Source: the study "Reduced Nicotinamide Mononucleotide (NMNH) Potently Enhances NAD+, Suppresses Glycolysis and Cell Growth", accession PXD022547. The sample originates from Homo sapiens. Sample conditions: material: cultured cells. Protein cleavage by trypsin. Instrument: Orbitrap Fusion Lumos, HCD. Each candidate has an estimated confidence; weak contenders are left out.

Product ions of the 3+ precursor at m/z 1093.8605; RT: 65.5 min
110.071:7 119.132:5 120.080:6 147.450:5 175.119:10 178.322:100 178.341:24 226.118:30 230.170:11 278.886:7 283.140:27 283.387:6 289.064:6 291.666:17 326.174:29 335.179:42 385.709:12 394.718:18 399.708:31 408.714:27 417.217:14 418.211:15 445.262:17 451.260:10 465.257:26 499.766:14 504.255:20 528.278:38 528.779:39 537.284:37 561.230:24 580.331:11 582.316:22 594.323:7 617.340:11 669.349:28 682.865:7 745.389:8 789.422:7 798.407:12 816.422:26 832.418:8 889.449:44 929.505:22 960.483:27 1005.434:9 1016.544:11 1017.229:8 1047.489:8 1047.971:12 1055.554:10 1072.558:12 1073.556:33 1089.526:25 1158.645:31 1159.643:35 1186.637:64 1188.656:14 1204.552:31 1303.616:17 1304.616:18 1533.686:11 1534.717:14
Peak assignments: 175.119 -> y1 | 417.217 -> y4 | 504.255 -> y5 | 617.340 -> y6 | 745.389 -> y7 | 832.418 -> y8 | 889.449 -> y9 | 960.483 -> y10 | 1089.526 -> y11 | 1204.552 -> y12 | 1303.616 -> y13 | 1533.686 -> y15 | 1047.489 -> y20 2+ | 445.262 -> b3 | 582.316 -> b4 | 291.666 -> b4 2+ | 669.349 -> b5 | 335.179 -> b5 2+ | 816.422 -> b6 | 408.714 -> b6 2+ | 929.505 -> b7 | 465.257 -> b7 2+ | 1016.544 -> b8 | 1073.556 -> b9 | 537.284 -> b9 2+ | 1186.637 -> b10 | 326.174 -> b5-H2O 2+ | 798.407 -> b6-H2O | 399.708 -> b6-H2O 2+ | 499.766 -> b8-H2O 2+ | 1055.554 -> b9-H2O | 528.278 -> b9-H2O 2+ | 1158.645 -> a10 | 226.118 -> internal-PQ | 283.140 -> internal-PQG | 561.230 -> internal-PQGYD | 110.071 -> Imm-H | 120.080 -> Imm-F | 230.170 -> whole tag | 528.779 -> b9-H2O 2+ isotope | 1159.643 -> a10 isotope | 1304.616 -> y13 isotope
Leading candidate: [+229.1629]-SGAHSFISGLPQGYDTEVDEAGSQLSGGQR, 0.99
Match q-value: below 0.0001
Source protein: Antigen peptide transporter 1 (TAP1, Q03518)
Location: 619-648
Measured neutral mass: 3278.560 Da